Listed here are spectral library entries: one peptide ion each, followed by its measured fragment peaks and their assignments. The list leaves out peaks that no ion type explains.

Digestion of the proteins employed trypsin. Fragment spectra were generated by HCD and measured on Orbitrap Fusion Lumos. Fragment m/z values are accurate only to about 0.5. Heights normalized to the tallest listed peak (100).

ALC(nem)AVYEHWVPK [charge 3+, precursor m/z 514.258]
136.1,10 [imm Y]
157.2,33 [a2]
185.2,17 [b2]
244.1,16 [y2]
413.2,7 [b3]
452.8,16 [y10+++]
479.6,11 [y7++]
490.5,6 [y11+++]
508.2,11 [parent-H2O+++]
529.2,16 [y4]
564.7,25 [y9++]
678.6,100 [y10++]
735.3,10 [y11++]
958.2,11 [y7]
Match probability: 0.99